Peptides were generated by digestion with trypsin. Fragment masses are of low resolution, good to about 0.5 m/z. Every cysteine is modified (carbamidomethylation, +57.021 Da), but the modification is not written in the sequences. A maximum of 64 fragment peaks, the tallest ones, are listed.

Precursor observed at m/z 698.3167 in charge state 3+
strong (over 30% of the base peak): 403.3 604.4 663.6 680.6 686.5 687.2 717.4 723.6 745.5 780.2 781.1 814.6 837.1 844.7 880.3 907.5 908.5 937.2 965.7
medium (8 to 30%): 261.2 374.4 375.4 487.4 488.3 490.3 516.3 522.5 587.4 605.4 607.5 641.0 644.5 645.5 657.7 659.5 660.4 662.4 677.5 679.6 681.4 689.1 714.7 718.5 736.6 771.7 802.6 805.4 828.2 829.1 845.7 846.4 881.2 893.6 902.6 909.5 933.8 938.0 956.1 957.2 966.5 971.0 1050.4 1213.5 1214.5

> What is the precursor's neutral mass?
2091.928 Da, found by subtracting 1.00728 from the m/z and multiplying the difference by 3.

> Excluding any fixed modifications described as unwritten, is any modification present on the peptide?
No, none.

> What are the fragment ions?
403.3 (y3) | 490.3 (y4) | 516.3 (b4-H2O) | 522.5 (y8^2) | 604.4 (y5) | 605.4 (y5 isotope) | 607.5 (b10^2) | 689.1 (b11^2) | 717.4 (y6) | 718.5 (y6 isotope) | 723.6 (y12^2) | 745.5 (b12^2) | 780.2 (y13^2) | 802.6 (b13^2) | 837.1 (y14^2) | 880.3 (y7) | 881.2 (y7 isotope) | 893.6 (b15-H2O^2) | 902.6 (b15^2) | 1050.4 (b9) | 1213.5 (b10) | 1214.5 (b10 isotope)

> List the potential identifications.
1. EYQLNDSAEYYLNSLDR [99%]

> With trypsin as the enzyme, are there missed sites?
None.

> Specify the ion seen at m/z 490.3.
The signal at m/z 490.3 is annotated y4: the last 4 residues (SLDR), charge 1+.

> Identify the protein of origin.
Guanine nucleotide-binding protein G(i) subunit alpha (CGI_10023351, K1QB71), residues 159 to 175 (other genes whose proteins hold it: 2).